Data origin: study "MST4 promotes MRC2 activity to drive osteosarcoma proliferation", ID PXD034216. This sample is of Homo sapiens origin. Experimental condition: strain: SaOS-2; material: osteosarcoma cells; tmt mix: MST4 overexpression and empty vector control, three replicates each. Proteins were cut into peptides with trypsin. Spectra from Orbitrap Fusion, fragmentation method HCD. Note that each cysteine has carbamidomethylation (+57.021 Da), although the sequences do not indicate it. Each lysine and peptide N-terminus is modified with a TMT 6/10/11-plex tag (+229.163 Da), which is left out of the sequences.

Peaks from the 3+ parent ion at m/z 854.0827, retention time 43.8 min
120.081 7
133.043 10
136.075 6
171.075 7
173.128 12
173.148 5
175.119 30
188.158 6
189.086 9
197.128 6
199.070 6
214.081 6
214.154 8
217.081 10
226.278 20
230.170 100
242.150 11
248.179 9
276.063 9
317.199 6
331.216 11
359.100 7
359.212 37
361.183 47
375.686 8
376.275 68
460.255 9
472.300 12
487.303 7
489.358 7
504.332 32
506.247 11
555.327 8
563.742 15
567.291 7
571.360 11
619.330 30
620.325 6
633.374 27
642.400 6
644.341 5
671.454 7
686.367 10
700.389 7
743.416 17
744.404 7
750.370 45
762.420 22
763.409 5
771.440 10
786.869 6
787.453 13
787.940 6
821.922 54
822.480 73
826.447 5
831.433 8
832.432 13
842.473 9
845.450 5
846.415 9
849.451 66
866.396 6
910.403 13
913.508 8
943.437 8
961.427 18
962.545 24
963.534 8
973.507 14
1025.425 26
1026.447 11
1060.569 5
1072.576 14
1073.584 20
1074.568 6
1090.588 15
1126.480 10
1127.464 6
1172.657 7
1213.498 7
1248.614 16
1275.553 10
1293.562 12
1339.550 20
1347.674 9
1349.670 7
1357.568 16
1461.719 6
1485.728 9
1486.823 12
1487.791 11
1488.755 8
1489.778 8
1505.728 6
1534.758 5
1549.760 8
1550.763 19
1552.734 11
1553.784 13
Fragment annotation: 133.043 = immonium C(cam), 230.170 = intact tag, 331.216 = a1, 359.212 = b1, 376.275 = y1, 487.303 = y2-NH3, 504.332 = y2, 506.247 = b2, 619.330 = b3, 633.374 = y3, 744.404 = y4-H2O, 750.370 = b4, 762.420 = y4, 831.433 = y5-H2O, 832.432 = y5-NH3, 849.451 = y5, 910.403 = b5, 961.427 = b6-CH4SO, 962.545 = y6, 1025.425 = b6, 1072.576 = y7-H2O, 1090.588 = y7, 1126.480 = b7, 1213.498 = b8, 1293.562 = b10-CH4SO, 1339.550 = b10-H2O, 1357.568 = b10
Peptide candidates:
1. EM(+15.99)LMCDTSGSIQLSEEQK - 99%
Mods: oxidation on M2
Chemical formula: C99[13C]8H180N24[15N]2O39S3
Theoretical neutral mass: 2559.2272 Da
Error: -0.4 ppm
Backbone bonds with an ion: 16 of 17
Protein match: Rac GTPase-activating protein 1 (RACGAP1, Q9H0H5)
Location: 105-122